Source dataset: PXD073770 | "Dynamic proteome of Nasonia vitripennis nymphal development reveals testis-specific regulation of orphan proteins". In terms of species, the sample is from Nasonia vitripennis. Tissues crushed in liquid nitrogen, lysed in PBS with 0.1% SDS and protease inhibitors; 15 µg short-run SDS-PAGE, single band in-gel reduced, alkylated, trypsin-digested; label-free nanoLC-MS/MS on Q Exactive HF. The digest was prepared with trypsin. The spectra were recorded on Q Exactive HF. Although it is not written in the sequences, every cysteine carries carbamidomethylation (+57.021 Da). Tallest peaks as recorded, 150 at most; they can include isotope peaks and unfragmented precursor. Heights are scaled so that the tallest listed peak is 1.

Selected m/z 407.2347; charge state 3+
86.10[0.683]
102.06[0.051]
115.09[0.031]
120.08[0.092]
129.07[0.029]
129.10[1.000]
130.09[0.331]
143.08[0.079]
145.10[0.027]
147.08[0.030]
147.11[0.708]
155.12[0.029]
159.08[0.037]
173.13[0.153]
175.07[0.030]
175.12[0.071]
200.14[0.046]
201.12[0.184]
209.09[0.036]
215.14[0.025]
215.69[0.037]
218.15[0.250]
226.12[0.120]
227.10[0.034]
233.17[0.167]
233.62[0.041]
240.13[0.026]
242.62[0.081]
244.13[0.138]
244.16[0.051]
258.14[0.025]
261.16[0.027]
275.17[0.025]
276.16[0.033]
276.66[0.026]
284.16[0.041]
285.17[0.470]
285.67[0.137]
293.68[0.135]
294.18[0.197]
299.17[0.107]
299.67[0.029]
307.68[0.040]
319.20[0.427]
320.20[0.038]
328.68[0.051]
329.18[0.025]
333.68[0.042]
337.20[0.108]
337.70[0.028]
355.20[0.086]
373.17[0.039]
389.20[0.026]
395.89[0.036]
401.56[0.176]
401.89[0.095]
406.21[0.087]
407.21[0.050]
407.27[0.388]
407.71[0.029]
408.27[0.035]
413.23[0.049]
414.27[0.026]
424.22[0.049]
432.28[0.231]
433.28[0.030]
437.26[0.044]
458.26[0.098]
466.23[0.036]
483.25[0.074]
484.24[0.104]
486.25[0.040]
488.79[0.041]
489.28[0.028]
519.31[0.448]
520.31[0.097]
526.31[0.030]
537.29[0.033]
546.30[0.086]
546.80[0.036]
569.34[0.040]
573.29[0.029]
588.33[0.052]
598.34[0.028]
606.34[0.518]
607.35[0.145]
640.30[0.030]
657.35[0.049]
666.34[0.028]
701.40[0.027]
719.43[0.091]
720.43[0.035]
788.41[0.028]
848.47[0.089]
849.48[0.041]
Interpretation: KDKELSSLTAK
Est. probability: 99%
Other possibilities: none found
Modified residues: none | Chemical formula: C52H94N14O19 | Error: +0.2 ppm | Explained intensity: 67% | Cleavages seen: 10 of 10 | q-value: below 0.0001 | Measured neutral mass: 1218.682 Da
Matched peaks:
  147.11 y1+
  218.15 y2+
  319.20 y3+
  432.28 y4+
  519.31 y5+
  606.34 y6+
  719.43 y7+
  848.47 y8+
  488.79 y9++
  546.30 y10++
  244.13 b2+
  307.68 b5++
  788.41 b7+
  537.29 b10++
  129.10 y1-H2O+
  130.09 y1-NH3+
  200.14 y2-H2O+
  201.12 y2-NH3+
  414.27 y4-H2O+
  226.12 b2-H2O+
  227.10 b2-NH3+
  355.20 b3-NH3+
  483.25 b4-H2O+
  484.24 b4-NH3+
  242.62 b4-NH3++
  299.17 b5-NH3++
  401.56 precursor-NH3+++
  147.08 internal-SS-CO
  175.07 internal-SS
  215.14 internal-LT
  240.13 internal-KE-H2O
  258.14 internal-KE
  389.20 internal-SSLT
  458.26 internal-KELS
  486.25 internal-DKEL
  86.10 L/I immonium
  102.06 E immonium
  299.67 b5-NH3++ M+1
  320.20 y3+ M+1
  401.89 precursor-NH3+++ M+1
  433.28 y4+ M+1
  520.31 y5+ M+1
  546.80 y10++ M+1
  607.35 y6+ M+1
  720.43 y7+ M+1
  849.48 y8+ M+1